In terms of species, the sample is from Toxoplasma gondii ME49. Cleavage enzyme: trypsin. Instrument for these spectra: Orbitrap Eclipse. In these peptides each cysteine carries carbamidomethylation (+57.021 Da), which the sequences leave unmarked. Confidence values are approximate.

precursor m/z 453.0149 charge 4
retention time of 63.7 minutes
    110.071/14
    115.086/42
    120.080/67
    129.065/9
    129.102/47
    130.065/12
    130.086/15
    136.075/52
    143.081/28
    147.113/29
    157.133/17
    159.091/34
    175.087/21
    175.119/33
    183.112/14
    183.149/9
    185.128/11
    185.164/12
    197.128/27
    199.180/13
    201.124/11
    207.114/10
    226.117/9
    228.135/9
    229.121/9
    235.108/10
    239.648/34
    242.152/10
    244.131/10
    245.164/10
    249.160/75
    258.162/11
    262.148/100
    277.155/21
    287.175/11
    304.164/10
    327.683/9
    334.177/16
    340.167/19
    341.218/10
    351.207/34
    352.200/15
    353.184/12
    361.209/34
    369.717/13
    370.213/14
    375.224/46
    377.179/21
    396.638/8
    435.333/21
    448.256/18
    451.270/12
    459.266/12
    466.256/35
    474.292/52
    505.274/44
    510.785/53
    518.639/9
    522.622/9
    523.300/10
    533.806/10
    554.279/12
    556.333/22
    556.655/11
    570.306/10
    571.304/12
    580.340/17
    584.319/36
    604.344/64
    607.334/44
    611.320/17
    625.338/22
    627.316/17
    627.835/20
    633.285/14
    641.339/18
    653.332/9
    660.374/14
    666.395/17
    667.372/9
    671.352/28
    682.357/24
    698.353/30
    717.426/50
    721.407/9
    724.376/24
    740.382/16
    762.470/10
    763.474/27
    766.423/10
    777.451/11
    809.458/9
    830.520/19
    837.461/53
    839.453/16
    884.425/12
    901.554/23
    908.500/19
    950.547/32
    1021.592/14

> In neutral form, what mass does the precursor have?
1808.030 Da. Working: subtract the proton mass 1.00728 from the m/z, then multiply by 4.

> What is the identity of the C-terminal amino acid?
The residue is arginine (R).

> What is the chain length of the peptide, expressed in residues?
The peptide is 17 residues long.

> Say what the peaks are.
y(1) 175.12; y(2) 262.15; y(3) 377.18; y(4) 505.27; y(5) 604.34; y(6) 717.43; y(7) 830.52; y(8) 901.55; y(8)++ 451.27; y(14)++ 777.45; y(14)+++ 518.64; y(15)+++ 556.33; b(2) 143.08; b(4) 370.21; b(9) 908.50; y(4)-H2O++ 244.13; b(4)-H2O 352.20; b(4)-NH3 353.18; b(16)-NH3++ 809.46; a(2) 115.09

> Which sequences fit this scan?
AALNARDPVALLVKDSR (confidence 99%)

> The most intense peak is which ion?
The ion at m/z 262.148 is y(2), corresponding to the last 2 residues (SR), charge 1+.

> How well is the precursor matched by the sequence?
Theoretical m/z 453.0140; mass error +2.0 ppm.

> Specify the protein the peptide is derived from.
Rhoptry neck protein 2 (RON2, B6KV60), residues 969 to 985.